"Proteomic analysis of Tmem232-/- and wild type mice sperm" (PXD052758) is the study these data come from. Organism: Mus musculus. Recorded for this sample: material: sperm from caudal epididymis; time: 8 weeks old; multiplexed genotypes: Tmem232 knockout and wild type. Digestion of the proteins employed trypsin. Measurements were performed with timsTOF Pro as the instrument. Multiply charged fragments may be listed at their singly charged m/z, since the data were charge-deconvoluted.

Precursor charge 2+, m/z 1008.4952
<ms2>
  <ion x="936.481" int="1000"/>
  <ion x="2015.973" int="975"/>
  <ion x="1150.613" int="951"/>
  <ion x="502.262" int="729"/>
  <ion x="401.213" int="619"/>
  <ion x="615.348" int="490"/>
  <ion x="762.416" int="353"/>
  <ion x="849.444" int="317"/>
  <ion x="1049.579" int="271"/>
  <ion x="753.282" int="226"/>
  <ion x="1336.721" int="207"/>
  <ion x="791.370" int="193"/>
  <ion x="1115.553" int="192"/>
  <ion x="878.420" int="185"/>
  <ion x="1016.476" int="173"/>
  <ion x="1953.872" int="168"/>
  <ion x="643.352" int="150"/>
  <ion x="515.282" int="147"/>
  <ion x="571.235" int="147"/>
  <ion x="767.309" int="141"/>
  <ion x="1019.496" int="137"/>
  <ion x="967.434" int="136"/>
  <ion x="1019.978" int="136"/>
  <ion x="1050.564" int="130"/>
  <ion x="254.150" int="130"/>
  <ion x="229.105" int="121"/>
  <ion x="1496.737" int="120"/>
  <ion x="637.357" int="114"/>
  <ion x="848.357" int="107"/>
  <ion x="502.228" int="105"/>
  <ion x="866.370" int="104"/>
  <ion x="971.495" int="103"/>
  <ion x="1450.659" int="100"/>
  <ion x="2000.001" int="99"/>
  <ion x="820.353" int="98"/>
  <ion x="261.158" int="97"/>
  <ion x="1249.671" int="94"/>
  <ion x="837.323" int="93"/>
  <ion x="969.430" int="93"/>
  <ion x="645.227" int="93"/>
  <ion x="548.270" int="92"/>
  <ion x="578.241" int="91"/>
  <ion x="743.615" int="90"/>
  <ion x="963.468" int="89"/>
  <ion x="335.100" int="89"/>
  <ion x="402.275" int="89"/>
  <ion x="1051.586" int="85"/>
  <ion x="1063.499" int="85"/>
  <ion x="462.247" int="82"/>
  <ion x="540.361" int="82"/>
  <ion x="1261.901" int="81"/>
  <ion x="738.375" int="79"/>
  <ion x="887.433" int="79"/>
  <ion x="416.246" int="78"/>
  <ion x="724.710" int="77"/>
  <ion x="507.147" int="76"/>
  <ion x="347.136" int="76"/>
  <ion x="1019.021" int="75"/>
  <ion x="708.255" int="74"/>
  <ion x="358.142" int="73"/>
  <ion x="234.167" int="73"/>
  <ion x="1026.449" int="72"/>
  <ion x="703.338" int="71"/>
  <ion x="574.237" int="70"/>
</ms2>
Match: LFGDSC[+57.0215]SVTLSSFLTPER
Conf.: 0.99
Monoisotopic mass: 2014.9670 Da; Explained intensity: 60%; Bond coverage: 12 of 17; Measured neutral mass: 2014.976 Da; Stretches of unproven order: L1-F2, G3-S5, P16-R18
Peak identities:
261.158: b2
335.100: int(SC[+57.0215]S)
401.213: y3
502.228: b5-H2O
502.262: y4
615.348: y5
762.416: y6
767.309: b7
848.357: b8-H2O
849.444: y7
866.370: b8
878.420: y16²⁺
936.481: y8
967.434: b9
1049.579: y9
1150.613: y10
1249.671: y11
1336.721: y12
1496.737: y13
2015.973: parent